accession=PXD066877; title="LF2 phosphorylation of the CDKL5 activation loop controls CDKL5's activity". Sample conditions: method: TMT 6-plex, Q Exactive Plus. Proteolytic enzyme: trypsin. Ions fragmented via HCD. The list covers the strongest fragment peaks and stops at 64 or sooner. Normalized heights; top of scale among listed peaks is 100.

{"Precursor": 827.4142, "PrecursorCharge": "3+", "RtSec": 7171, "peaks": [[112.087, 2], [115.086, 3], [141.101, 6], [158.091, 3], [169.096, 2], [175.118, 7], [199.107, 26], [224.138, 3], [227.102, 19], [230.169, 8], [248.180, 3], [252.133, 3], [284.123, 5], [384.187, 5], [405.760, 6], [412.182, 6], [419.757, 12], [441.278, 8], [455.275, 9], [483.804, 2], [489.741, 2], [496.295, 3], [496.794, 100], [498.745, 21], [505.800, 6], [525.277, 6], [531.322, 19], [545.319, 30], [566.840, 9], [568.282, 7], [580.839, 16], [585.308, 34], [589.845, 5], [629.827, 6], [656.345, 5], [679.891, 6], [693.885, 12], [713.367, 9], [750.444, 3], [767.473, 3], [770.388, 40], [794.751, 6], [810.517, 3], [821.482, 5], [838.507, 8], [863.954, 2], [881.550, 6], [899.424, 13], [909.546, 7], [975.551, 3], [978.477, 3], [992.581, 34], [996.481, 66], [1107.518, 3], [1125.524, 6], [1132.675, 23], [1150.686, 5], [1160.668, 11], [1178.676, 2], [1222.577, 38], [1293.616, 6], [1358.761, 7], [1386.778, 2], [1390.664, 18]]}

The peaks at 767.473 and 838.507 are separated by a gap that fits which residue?
Delta = 71.034; match: alanine (A) (residue mass 71.037).

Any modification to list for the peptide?
Yes, a TMT 6/10/11-plex tag on the N-terminus and phosphorylation on T9.

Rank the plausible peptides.
* [TMT6plex]-VRGPAGAAT[Phospho]PAPEPEGGAPGAAGGR, probability 99%

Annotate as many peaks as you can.
- y1 +R, 175.118
- y7, 585.308
- y8 +A, 656.345
- y9 +G, 713.367
- y10 +G, 770.388
- y11 +E, 899.424
- y12 +P, 996.481
- y12++, 498.745
- y13 +E, 1125.524
- y14 +P, 1222.577
- y15 +A, 1293.616
- y16 +P, 1390.664
- b6, 767.473
- b7 +A, 838.507
- b7++, 419.757
- b8 +A, 909.546
- b8++, 455.275
- b11++ +T[Phospho]PA, 629.827
- y1-NH3, 158.091
- y7-NH3, 568.282
- y12-H2O, 978.477
- y12-H2O++, 489.741
- y13-H2O, 1107.518
- b6-NH3, 750.444
- b7-NH3, 821.482
- b9-H3PO4, 992.581
- b9-H3PO4++, 496.794
- b10-H3PO4++, 545.319
- b11-H3PO4, 1160.668
- b11-H3PO4++, 580.839
- b13-H3PO4++, 693.885
- b17-H3PO4++, 863.954
- a7, 810.517
- a8, 881.550
- precursor-H3PO4+++, 794.751
- int PA-CO, 141.101
- int PA, 169.096
- int PE-CO, 199.107
- int PE, 227.102
- int PEG, 284.123
- int PEGGA, 412.182
- imm. R-NH3, 112.087
- whole tag, 230.169

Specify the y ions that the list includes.
y1, y7, y8, y9, y10, y11, y12, y13, y14, y15 and y16.

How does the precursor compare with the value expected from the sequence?
The calculated value is m/z 827.4130, and the resulting error is +1.4 ppm.

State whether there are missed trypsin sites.
1, located after R2.

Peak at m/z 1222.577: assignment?
m/z 1222.577: y14, the last 14 residues (PEPEGGAPGAAGGR), charge 1+.